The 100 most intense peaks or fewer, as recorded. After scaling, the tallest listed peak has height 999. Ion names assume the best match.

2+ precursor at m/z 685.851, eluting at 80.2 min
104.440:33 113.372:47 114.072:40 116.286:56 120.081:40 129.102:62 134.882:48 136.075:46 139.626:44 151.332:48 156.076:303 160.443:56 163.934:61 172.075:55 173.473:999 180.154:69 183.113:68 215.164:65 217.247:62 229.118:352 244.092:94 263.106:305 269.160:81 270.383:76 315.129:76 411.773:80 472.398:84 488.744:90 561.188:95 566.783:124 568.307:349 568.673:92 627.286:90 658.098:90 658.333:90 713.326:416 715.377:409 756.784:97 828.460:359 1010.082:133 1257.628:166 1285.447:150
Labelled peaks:
156.076	y1
269.160	y2
568.307	y5
715.377	y6
828.460	y7
229.118	b2
244.092	DAG internal
315.129	AGDA internal
120.081	immonium F
Peptide matches:
* LDAGDALFVEAIH, 99%
Modifications: none
Elemental formula: C62H95N15O20
Explained intensity: 34%
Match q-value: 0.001
From protein: Phospholipase A1 member A (PLA1A, Q53H76)
Protein's organism: Homo sapiens
Observed mass: 1369.687 Da

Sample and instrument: The sample is from Homo sapiens. Sample preparation did not include digestion with a protease. Instrument = Orbitrap Fusion.